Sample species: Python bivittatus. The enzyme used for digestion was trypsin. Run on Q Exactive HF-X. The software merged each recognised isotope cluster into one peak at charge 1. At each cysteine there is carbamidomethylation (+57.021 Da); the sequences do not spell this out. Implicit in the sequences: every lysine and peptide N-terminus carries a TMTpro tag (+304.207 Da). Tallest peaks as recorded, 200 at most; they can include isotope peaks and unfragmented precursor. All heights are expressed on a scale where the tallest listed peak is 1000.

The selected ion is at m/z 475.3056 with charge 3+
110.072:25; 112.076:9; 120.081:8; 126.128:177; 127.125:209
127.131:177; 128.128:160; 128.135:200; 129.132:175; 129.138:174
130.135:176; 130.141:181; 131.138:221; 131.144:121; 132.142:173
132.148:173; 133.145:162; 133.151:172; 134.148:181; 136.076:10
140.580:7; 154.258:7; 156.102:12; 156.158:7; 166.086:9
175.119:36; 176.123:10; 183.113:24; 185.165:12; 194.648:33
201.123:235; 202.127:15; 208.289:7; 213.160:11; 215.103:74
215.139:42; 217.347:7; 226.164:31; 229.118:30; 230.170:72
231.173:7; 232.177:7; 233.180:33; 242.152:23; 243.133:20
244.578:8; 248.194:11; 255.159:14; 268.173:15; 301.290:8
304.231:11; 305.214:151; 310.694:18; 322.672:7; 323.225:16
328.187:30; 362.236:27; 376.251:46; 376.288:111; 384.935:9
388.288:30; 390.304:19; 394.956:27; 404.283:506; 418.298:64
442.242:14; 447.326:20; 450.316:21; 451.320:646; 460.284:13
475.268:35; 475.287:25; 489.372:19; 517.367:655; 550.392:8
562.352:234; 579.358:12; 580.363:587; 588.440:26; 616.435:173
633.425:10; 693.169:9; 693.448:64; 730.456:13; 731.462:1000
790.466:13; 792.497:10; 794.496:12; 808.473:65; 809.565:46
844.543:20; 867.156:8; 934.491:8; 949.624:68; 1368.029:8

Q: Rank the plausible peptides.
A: VLVDIEK - 99%

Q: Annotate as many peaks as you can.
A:
126.128 reporter ion
127.125 reporter ion
127.131 reporter ion
128.128 reporter ion
128.135 reporter ion
129.132 reporter ion
129.138 reporter ion
130.135 reporter ion
130.141 reporter ion
131.138 reporter ion
131.144 reporter ion
132.142 reporter ion
132.148 reporter ion
133.145 reporter ion
133.151 reporter ion
134.148 reporter ion
185.165 int. LV-28
201.123 int. DI-28
202.127 int. DI-28 M+1
213.160 int. LV
215.103 int. VD
215.139 int. IE-28
226.164 y1^2
229.118 int. DI
243.133 int. IE
305.214 intact tag
328.187 int. LVD
376.288 a1
404.283 b1
451.320 y1
489.372 a2
517.367 b2
562.352 y2-18
580.363 y2
588.440 a3
616.435 b3
693.448 y3
731.462 b4
790.466 y4-18
808.473 y4
844.543 b5

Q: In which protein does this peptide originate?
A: Alpha-1,4 glucan phosphorylase (PYGM, A0A9F5J0H7), residues 278 to 284.